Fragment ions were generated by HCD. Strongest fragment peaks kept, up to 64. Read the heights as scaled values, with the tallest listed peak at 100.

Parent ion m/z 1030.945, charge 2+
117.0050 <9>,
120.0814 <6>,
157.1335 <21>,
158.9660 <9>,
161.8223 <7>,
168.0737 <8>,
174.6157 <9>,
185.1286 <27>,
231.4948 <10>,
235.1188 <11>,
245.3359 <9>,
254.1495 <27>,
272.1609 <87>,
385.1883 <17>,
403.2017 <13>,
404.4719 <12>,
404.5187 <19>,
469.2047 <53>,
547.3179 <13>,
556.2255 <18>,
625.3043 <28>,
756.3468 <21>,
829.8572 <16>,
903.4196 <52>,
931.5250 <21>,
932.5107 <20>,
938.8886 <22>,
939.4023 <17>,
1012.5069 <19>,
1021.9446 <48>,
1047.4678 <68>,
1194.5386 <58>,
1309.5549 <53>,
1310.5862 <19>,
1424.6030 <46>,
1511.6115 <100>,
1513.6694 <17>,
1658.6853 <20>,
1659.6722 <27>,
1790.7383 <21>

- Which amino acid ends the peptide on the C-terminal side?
  Glutamate (E).

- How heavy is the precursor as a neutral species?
  That works out to 2059.875 Da: (m/z − 1.00728) × 2.

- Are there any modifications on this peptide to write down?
  None.

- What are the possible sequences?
  ALSMFSDDFGSFMRPHSE, confident

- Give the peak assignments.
  1511.6115 = y13 | 272.1609 = b3 | 1047.4678 = y9 | 1194.5386 = y10 | 469.2047 = y4 | 1309.5549 = y11 | 903.4196 = y7 | 1021.9446 = precursor-H2O 2+ | 1424.6030 = y12 | 625.3043 = y5 | 185.1286 = b2 | 254.1495 = b3-H2O | 938.8886 = y16 2+ | 756.3468 = y6 | 157.1335 = a2 | 1658.6853 = y14 | 385.1883 = b4-H2O | 829.8572 = y14 2+ | 403.2017 = b4 | 235.1188 = internal-PH | 120.0814 = imm(F)